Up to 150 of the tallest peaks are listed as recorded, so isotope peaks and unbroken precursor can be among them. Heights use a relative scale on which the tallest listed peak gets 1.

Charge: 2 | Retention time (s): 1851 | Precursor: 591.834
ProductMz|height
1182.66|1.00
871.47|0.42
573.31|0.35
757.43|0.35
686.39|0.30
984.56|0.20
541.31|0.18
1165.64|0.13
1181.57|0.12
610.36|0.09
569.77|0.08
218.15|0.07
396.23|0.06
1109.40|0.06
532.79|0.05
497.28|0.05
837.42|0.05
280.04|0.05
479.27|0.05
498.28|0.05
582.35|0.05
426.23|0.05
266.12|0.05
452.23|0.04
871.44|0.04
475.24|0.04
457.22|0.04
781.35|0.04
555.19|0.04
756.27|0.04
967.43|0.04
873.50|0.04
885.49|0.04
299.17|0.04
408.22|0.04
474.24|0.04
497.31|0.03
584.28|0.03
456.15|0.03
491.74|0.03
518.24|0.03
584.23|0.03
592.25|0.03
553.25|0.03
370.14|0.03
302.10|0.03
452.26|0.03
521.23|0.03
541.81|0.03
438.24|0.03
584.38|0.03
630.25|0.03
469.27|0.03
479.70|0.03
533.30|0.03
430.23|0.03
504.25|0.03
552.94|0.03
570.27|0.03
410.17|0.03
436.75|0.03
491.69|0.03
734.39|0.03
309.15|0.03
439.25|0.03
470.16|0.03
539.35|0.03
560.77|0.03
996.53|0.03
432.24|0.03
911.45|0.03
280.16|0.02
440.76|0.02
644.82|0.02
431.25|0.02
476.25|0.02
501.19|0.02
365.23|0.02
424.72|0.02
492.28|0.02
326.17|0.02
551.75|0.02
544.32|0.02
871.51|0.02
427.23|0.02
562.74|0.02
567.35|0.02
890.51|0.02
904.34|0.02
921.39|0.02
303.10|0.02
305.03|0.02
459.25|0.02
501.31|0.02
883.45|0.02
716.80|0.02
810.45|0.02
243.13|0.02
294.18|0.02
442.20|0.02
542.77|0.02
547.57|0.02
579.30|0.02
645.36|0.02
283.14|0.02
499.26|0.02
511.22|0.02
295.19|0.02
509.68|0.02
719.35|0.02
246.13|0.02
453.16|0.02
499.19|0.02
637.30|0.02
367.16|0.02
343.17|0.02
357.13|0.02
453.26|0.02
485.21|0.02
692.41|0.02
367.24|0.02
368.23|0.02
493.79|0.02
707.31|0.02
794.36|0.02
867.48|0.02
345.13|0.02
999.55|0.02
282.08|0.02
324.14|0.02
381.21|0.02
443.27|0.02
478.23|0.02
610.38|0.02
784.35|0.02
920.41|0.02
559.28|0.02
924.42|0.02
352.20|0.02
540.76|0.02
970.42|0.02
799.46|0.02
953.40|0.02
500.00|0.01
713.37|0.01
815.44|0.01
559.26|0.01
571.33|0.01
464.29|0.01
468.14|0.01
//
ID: TPINAIVNGAGR
Chance of being right: 99%
Chemical formula: C50H87N17O16
Theoretical neutral mass: 1181.6517 Da
Cleavages seen: 7 of 11
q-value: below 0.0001
From protein: histidine kinase (CCNA_01777, A0A0H3C7D7)
Species: Caulobacter vibrioides
Measured neutral mass: 1181.653 Da
Ion assignments:
prec 1182.66
y9 871.47
y6 573.31
y8 757.43
y7 686.39
y10 984.56
y11^2 541.31
b6 610.36
y11-17^2 532.79
b5 497.28
b5-18 479.27
b4 426.23
y5-17 457.22
INA internal 299.17
b4-18 408.22
y5 474.24
y11^2 iso1 541.81
b3-18 294.18
y4-17 343.17

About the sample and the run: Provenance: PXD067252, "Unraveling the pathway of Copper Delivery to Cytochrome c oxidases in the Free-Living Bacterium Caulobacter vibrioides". Sample origin: Caulobacter vibrioides NA1000. Recorded for this sample: strain: NA1000; material: whole cells. Proteins were subjected to digestion with trypsin. MS instrument: timsTOF Pro.